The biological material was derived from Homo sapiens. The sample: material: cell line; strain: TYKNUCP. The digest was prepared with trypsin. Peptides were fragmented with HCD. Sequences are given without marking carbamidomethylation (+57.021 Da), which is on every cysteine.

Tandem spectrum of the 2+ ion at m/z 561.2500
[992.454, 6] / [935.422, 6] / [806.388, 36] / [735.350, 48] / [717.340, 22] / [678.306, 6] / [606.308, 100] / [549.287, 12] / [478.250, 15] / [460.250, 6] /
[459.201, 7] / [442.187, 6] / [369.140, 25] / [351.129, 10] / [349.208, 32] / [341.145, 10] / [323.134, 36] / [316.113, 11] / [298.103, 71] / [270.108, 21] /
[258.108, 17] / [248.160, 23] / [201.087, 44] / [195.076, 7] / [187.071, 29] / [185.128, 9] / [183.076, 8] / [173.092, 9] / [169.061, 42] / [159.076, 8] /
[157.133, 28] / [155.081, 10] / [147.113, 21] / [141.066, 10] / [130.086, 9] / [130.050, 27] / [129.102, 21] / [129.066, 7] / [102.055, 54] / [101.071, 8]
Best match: EGEAEGAETTK (0.99)
Modifications: none; Molecular formula: C44H72N12O22; Mass error: -2.6 ppm; Species: Homo sapiens
Annotated peaks:
101.071  internal GA-CO
102.055  a1+
129.066  internal GA
129.102  y1-H2O+
130.086  y1-NH3+
147.113  y1+
159.076  a2+
169.061  b2-H2O+
173.092  internal EA-CO
183.076  internal EA-H2O
187.071  b2+
201.087  internal EA
248.160  y2+
258.108  internal GEA
298.103  b3-H2O+
316.113  b3+
349.208  y3+
369.140  b4-H2O+
478.250  y4+
549.287  y5+
606.308  y6+
717.340  y7-H2O+
735.350  y7+
806.388  y8+
935.422  y9+
992.454  y10+